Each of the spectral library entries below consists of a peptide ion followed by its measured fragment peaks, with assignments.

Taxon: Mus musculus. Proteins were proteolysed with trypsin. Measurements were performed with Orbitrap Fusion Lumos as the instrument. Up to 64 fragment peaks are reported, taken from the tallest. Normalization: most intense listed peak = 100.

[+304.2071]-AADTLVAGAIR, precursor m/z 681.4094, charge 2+
• [157.108,2] y1-H2O
• [169.133,2]
• [171.113,2] internal-VA
• [175.119,33] y1
• [185.128,2] internal-AI
• [197.128,2]
• [230.170,14]
• [232.177,4]
• [271.176,9] y2-NH3
• [305.214,12] intact tag
• [321.208,4]
• [323.224,5]
• [342.212,3] y3-NH3
• [348.256,4] a1
• [359.239,2] y3
• [363.230,3]
• [376.251,14] b1
• [379.722,3]
• [388.288,2]
• [399.234,3] y4-NH3
• [404.283,2]
• [416.261,5] y4
• [418.298,2]
• [447.289,4] b2
• [451.319,8]
• [470.271,3] y5-NH3
• [487.298,7] y5
• [500.268,2]
• [562.315,19] b3
• [564.402,3]
• [586.366,5] y6
• [645.350,3] b4-H2O
• [663.362,12] b4
• [677.414,3]
• [699.449,6] y7
• [748.452,2] a5
• [756.473,4]
• [758.431,2] b5-H2O
• [776.446,34] b5
• [800.498,73] y8
• [875.514,22] b6
• [898.511,2]
• [915.522,8] y9
• [946.552,10] b7
• [956.553,2]
• [963.452,3]
• [986.559,15] y10
• [1003.570,10] b8
• [1057.599,9]
• [1074.607,8] b9
• [1111.608,2]
• [1114.620,4]
• [1129.634,6]
• [1132.640,15]
• [1157.653,2]
• [1182.661,2]
• [1183.645,10]
• [1200.668,46]
• [1201.667,100]
• [1201.842,2]
• [1205.527,2]
• [1229.667,4]
• [1317.780,5]
• [1343.796,3]
Reliability: firm, 99%

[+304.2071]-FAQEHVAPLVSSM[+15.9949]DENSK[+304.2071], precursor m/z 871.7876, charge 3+
• [110.071,35] immonium H
• [169.097,2] internal-AP
• [183.148,9] internal-PL-CO
• [209.139,2] internal-HV-CO
• [211.143,10] internal-PL
• [221.103,3]
• [230.169,5]
• [237.134,2] internal-HV
• [249.098,2] internal-EH-H2O
• [251.139,1]
• [267.108,3] internal-EH
• [282.180,3] internal-APL
• [282.217,1]
• [290.160,2]
• [305.214,7] intact tag
• [310.212,4] internal-PLV
• [353.254,3]
• [381.249,2] internal-VAPL
• [388.288,2]
• [397.244,2] internal-PLVS
• [424.288,2] a1
• [451.319,13] y1
• [452.282,9] b1
• [458.742,3]
• [508.282,1]
• [523.319,10] b2
• [530.299,1]
• [538.352,14] y2
• [623.382,2] a3
• [651.378,20] b3
• [706.406,1]
• [713.469,4]
• [752.425,7] a4
• [763.422,3] y4-H2O
• [779.419,2]
• [780.420,62] b4
• [879.440,1] y5-NH3
• [889.484,32] a5
• [896.463,8] y5
• [899.468,3] b5-H2O
• [917.479,100] b5
• [953.483,2]
• [979.501,5] y6-CH4SO
• [988.552,12] a6
• [998.537,1] b6-H2O
• [1016.546,32] b6
• [1043.495,2] y6
• [1066.531,6] y7-CH4SO
• [1087.584,38] b7
• [1130.531,3] y7
• [1135.551,1]
• [1136.543,3]
• [1153.564,13] y8-CH4SO
• [1184.636,3] b8
• [1217.563,6] y8
• [1252.632,4] y9-CH4SO
• [1269.728,4] a9
• [1297.723,4] b9
• [1316.636,1] y9
• [1396.788,2] b10
• [1462.769,7] y11-CH4SO
• [1526.765,2] y11
• [1533.804,2] y12-CH4SO
• [1598.811,1]
Reliability: firm, 99%

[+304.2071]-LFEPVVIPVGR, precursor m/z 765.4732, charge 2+
• [110.071,15]
• [110.926,4]
• [112.777,4]
• [115.086,5]
• [117.069,4]
• [120.080,14] immonium F
• [121.552,4]
• [121.973,4]
• [135.283,4]
• [136.075,7]
• [139.988,5]
• [143.117,4]
• [143.322,4]
• [149.707,5]
• [155.082,4]
• [169.133,10] internal-PV-CO
• [175.119,28] y1
• [197.128,9] internal-PV
• [230.170,24]
• [233.180,9]
• [296.197,15] internal-PVV
• [305.214,25] intact tag
• [319.194,25]
• [337.724,6]
• [368.228,7]
• [390.303,20] a1
• [391.741,6]
• [411.234,19] y4-NH3
• [418.298,42] b1
• [428.262,36] y4
• [451.320,25]
• [489.283,6]
• [541.344,8] y5
• [565.367,22] b2
• [596.102,6]
• [636.247,6]
• [667.300,6]
• [694.409,45] b3
• [701.320,7]
• [747.386,9]
• [756.383,8]
• [836.534,79] y8
• [841.577,7]
• [890.529,16] b5
• [965.576,17] y9
• [989.599,28] b6
• [1102.683,13] b7
• [1112.644,44] y10
• [1300.770,12]
• [1352.768,9]
• [1355.790,8]
• [1357.772,15]
• [1358.802,7]
• [1368.800,49]
• [1369.803,100]
• [1372.812,56]
Reliability: firm, 99%